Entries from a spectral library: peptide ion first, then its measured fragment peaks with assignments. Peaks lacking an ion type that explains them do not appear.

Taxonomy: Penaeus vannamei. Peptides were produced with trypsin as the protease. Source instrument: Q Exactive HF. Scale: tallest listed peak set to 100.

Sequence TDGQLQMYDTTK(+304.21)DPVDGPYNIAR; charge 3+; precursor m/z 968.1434
  101.071:8 imm Q
  136.076:7 imm Y
  169.134:6 int PV-CO
  173.056:5 int DG
  175.119:19 y1
  186.087:25 int GQ
  189.087:11 a2
  197.128:5 int PV
  217.082:38 b2
  242.149:13 int QL
  246.156:9 y2
  256.092:5 b3-H2O
  274.101:9 b3
  299.171:7 int GQL
  301.114:15 int DGQ
  312.156:3 int DPV
  359.239:4 y3
  369.177:3 int PVDG
  374.167:5 a4
  384.150:15 b4-H2O
  385.135:6 b4-NH3
  402.161:29 b4
  414.198:4 int DGQL
  473.283:4 y4
  487.251:6 a5
  497.236:8 b5-H2O
  498.223:7 b5-NH3
  515.247:14 b5
  625.296:5 b6-H2O
  643.309:5 b6
  649.382:3 int TK(+304.21)D
  733.400:7 y6
  750.425:7 int DTTK(+304.21)
  790.421:100 y7
  824.953:6 y12 2+
  875.480:6 y13 2+
  905.449:19 y8
  925.998:13 y14 2+
  983.513:10 y15 2+
  1004.517:4 y9
  1065.042:13 y16 2+
  1084.552:4 y10-NH3
  1101.569:70 y10
  1130.569:11 y17 2+
  1186.088:9 y18-NH3 2+
  1194.603:5 y18 2+
  1216.597:12 y11
  1251.130:5 y19 2+
Conf.: 0.99

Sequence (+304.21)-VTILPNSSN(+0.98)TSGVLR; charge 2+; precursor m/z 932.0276
  157.096:8 int GV
  175.119:35 y1
  212.103:4 int PN
  271.174:6 y2-NH3
  288.203:5 y2
  376.281:21 a1
  387.272:4 y3
  404.274:100 b1
  444.295:3 y4
  477.334:2 a2
  487.311:25 b2-H2O
  505.323:38 b2
  531.329:4 y5
  590.415:13 a3
  600.396:23 b3-H2O
  614.366:3 y6-H2O
  615.355:3 y6-NH3
  618.407:42 b3
  632.372:87 y6
  703.501:5 a4
  713.486:3 b4-H2O
  729.393:5 y7-H2O
  730.383:3 y14 2+
  731.491:39 b4
  747.403:8 y7
  834.437:4 y8
  921.465:8 y9
  923.022:3 prec-H2O 2+
  923.521:4 prec-NH3 2+
  1035.513:4 y10
  1114.567:4 y11-H2O
  1115.533:7 y11-NH3
  1132.558:68 y11
  1231.673:3 b9
  1245.641:25 y12
  1358.723:11 y13
  1441.791:3 y14-H2O
  1459.777:39 y14
  1558.845:29 b13-NH3
Conf.: 0.99

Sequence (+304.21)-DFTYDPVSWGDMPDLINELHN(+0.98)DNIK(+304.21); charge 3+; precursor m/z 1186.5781
  104.053:4 imm M
  110.072:16 imm H
  136.076:3 imm Y
  159.092:20 imm W
  169.134:5 int PV-CO
  185.093:3 int DP-CO
  197.129:4 int PV
  213.088:16 int DP
  244.092:4 int NE
  246.124:3 int SW-CO
  251.151:4 int LH
  266.151:4 int PVS-H2O
  274.119:9 int SW
  284.161:6 int PVS
  326.172:15 int PDL
  344.127:3 int DMP
  357.177:5 int INE
  359.135:6 int WGD
  420.235:53 b1
  439.256:4 int PDLI
  446.168:11 int SWGD
  451.314:39 y1
  523.282:17 y6 2+
  539.311:8 a2
  564.399:7 y2
  567.308:14 b2
  579.825:4 y7 2+
  642.290:8 int PVSWGD
  650.342:7 b3-H2O
  668.354:14 b3
  678.442:20 y3
  682.344:6 int PDLINE
  701.368:7 y9 2+
  757.912:4 y10 2+
  793.469:25 y4
  803.422:5 a4
  813.403:6 b4-H2O
  814.453:8 y11 2+
  831.417:13 b4
  890.491:2 y5-H2O
  891.479:2 y5-NH3
  908.497:38 y5
  920.496:9 y13 2+
  928.432:5 b5-H2O
  946.444:100 b5
  986.016:6 y14 2+
  1027.532:3 y6-H2O
  1043.501:5 b6
  1045.556:24 y6
  1114.569:4 a7
  1142.566:22 b7
  1158.644:8 y7
  1211.586:11 b8-H2O
  1229.600:8 b8
  1287.674:3 y8
  1306.658:5 y20 2+
  1397.665:3 b9-H2O
  1401.725:9 y9
  1514.834:3 y10
  1587.732:9 b11
  1627.867:3 y11
  1718.773:6 b12
  1839.982:5 y13
Conf.: 0.99

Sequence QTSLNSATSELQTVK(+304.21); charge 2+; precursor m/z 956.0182
  101.071:9 a1
  202.117:7 a2
  212.103:15 b2-H2O
  213.086:7 b2-NH3
  230.113:27 b2
  299.134:17 b3-H2O
  315.165:8 int SLN
  317.142:9 b3
  412.219:9 b4-H2O
  413.204:9 b4-NH3
  451.316:100 y1
  526.264:9 b5-H2O
  527.244:8 b5-NH3
  544.276:5 b5
  550.385:24 y2
  613.289:5 b6-H2O
  614.277:13 b6-NH3
  651.433:30 y3
  761.481:6 y4-H2O
  762.467:10 y4-NH3
  779.491:15 y4
  841.459:6 y13 2+
  892.590:17 y5
  947.014:11 prec-H2O 2+
  1021.626:7 y6
  1108.655:16 y7
  1209.699:20 y8
  1280.746:8 y9
  1367.765:8 y10
  1481.824:6 y11
Conf.: 0.99

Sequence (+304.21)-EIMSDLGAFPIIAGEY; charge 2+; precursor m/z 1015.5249
  102.055:6 imm E
  136.076:11 imm Y
  182.080:21 y1
  242.149:10 int LGA
  258.107:25 int AGE
  293.112:21 y2-H2O
  311.124:6 y2
  324.227:31 int PII
  358.212:7 int FPI
  368.147:7 y3
  371.191:16 int IAGE
  395.264:19 int PIIA
  434.249:52 b1
  439.181:10 y4
  452.284:6 int PIIAG
  471.292:5 int FPII
  547.332:39 b2
  552.266:6 y5
  678.370:23 b3
  747.383:6 b4-H2O
  762.401:7 y7
  765.401:7 b4
  880.431:60 b5
  993.521:25 b6
  1050.536:57 b7
  1093.573:12 a8
  1121.572:100 b8
  1240.641:12 a9
  1250.614:8 b9-H2O
  1268.642:72 b9
Conf.: 0.99